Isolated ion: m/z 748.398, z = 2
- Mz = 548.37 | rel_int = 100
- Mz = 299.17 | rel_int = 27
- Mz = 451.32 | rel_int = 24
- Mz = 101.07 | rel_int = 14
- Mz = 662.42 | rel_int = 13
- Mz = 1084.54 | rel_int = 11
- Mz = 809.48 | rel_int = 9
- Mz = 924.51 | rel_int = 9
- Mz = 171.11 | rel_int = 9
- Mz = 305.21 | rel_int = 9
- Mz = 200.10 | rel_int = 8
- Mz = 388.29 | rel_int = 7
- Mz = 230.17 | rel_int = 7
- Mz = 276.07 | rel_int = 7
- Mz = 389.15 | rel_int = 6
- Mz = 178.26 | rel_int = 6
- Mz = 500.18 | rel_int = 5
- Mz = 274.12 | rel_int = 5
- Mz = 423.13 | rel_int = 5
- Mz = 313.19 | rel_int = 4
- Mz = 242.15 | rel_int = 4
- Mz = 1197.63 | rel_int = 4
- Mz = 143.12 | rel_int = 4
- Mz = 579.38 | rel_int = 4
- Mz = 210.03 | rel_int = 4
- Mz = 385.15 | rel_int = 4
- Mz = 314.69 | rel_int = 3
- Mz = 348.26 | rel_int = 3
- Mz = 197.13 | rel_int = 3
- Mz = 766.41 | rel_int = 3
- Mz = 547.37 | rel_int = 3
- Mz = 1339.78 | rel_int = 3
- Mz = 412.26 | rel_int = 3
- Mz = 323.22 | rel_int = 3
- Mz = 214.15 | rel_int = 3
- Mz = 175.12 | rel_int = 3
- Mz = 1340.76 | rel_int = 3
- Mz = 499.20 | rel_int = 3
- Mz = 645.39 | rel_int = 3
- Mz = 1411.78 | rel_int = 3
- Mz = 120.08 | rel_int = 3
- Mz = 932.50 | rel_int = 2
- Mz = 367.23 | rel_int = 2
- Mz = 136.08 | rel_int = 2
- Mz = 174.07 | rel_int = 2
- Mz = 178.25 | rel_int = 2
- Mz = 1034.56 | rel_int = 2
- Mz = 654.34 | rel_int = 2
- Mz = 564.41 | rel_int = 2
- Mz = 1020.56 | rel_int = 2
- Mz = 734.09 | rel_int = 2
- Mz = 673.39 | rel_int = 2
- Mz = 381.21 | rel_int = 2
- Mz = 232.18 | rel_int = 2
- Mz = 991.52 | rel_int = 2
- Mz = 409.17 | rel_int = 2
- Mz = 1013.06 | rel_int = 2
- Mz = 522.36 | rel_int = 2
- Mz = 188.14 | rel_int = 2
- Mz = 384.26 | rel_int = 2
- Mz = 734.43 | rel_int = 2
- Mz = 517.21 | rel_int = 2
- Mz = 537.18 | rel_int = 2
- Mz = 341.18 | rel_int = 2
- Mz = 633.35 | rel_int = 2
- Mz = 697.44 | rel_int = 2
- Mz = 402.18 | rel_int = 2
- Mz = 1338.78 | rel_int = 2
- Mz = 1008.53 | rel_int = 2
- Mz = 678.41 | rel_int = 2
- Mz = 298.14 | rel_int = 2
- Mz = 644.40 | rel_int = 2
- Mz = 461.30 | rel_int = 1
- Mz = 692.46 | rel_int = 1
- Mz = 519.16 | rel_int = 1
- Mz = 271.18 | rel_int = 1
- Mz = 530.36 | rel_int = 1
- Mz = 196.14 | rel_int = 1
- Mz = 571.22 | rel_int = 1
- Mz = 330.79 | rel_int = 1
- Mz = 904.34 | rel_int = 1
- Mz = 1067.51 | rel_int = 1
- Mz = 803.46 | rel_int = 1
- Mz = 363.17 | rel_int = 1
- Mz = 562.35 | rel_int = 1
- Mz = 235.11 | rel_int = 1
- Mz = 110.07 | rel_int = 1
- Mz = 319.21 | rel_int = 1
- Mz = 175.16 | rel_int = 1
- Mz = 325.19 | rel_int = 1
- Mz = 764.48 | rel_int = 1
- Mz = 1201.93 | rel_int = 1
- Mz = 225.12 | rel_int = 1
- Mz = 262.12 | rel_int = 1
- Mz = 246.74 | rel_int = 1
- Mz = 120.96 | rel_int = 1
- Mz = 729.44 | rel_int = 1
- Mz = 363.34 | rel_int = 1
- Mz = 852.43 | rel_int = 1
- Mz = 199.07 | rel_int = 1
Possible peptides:
#1 VAQLC[Carbamidomethyl]DFNPK[TMTpro] 99%
Modifications: carbamidomethylation on C5 and a TMTpro tag on K10
Chemical formula: C60[13C]7H107N15[15N]2O19S
Calculated mass: 1494.7825 Da
Explained intensity: 67%
Bonds covered: 8 of 9
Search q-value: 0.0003
From protein: Clathrin light chain B (Cltb, Q6IRU5)
Residues: 195-204
Assigned peaks: y2 (548.37), b3 (299.17), y1 (451.32), imm. Q (101.07), y3 (662.42), y6 (1084.54), y4 (809.48), y5 (924.51), b2 (171.11), tag ion (305.21), int. AQ (200.10), int. C[Carbamidomethyl]D (276.07), int. LC[Carbamidomethyl]D (389.15), int. LC[Carbamidomethyl] (274.12), int. C[Carbamidomethyl]DF (423.13), int. AQL (313.19), int. QL (242.15), y7 (1197.63), a2 (143.12), b4 (412.26), int. QL-28 (214.15), y3-17 (645.39), imm. F (120.08), y8-18^2+ (654.34), a4 (384.26), int. QLC[Carbamidomethyl]D (517.21), int. C[Carbamidomethyl]DFN (537.18), int. QLC[Carbamidomethyl] (402.18), y3-18 (644.40), a3 (271.18), y2-18 (530.36), y6-17 (1067.51), int. FN (262.12)

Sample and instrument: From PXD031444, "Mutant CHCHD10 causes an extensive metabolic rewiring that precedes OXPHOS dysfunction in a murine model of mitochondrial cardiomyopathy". Organism of origin: Mus musculus. Sample details: material: heart. Proteins were proteolysed with trypsin. Instrument and fragmentation method: Orbitrap Fusion Lumos, HCD.